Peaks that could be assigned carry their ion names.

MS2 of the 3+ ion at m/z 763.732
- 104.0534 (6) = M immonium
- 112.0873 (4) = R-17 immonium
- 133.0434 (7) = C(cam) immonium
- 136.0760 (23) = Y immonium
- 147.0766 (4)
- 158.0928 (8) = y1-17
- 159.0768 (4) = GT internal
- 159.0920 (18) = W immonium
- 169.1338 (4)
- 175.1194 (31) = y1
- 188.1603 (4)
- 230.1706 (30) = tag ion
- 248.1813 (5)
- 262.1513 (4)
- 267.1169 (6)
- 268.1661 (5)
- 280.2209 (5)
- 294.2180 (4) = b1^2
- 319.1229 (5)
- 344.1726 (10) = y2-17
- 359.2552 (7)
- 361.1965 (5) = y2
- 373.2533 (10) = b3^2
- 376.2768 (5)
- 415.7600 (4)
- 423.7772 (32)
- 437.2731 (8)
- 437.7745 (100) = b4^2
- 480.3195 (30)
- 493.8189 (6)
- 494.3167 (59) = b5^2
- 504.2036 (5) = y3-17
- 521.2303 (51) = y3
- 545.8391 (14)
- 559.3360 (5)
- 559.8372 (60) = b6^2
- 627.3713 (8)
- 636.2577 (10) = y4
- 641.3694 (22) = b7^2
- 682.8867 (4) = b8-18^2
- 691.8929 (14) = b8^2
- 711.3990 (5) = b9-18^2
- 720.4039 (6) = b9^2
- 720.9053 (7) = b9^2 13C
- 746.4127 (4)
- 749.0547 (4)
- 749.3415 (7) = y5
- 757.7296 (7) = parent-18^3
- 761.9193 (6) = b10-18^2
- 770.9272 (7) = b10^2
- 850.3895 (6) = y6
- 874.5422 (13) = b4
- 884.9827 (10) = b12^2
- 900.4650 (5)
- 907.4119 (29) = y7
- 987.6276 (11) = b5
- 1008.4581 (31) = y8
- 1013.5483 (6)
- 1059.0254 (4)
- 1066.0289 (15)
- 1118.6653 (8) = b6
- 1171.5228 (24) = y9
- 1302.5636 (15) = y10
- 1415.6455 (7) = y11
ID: [TMT6plex]-K[TMT6plex]GTEIMYTGTIDC[Carbamidomethyl]WR - very high, 99%
Modified residues: a TMT 6/10/11-plex tag on the N-terminus, a TMT 6/10/11-plex tag on K1 and carbamidomethylation on C13 | Calculated mass: 2288.1699 Da | Backbone bonds with an ion: 13 of 14 | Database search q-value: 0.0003 | Source protein: ADP/ATP translocase (SLC25A5, I3J3U8) | Observed mass: 2288.174 Da

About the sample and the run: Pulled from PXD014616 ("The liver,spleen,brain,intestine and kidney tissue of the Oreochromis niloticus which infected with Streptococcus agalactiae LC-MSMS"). The sample derives from Oreochromis niloticus niloticus. Sample conditions: fraction: 5. Digestion was done with trypsin. Mass spectrometer: Q Exactive. Fragmentation method: HCD.